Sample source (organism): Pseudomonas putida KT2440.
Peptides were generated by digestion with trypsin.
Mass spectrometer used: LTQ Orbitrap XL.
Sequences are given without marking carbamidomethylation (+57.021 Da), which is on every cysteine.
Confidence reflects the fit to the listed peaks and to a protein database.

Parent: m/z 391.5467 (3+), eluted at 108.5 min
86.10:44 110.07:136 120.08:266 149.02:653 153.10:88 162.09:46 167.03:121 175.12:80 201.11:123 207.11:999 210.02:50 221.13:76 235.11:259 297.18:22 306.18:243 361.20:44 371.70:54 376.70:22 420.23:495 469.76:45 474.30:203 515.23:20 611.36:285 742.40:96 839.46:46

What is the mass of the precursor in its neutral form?
Multiplying (m/z − 1.00728) by 3 gives a neutral mass of 1171.618 Da.

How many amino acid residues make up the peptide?
The peptide is 10 residues long.

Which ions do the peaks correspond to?
- 175.12: y1
- 474.30: y4
- 611.36: y5
- 306.18: y5++
- 742.40: y6
- 371.70: y6++
- 839.46: y7
- 420.23: y7++
- 469.76: y8++
- 235.11: b2
- 297.18: y5-H2O++
- 207.11: a2
- 86.10: imm(L/I)
- 110.07: imm(H)
- 120.08: imm(F)

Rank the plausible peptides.
SFVPMHSIVR (confidence 0.99)

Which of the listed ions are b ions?
b2.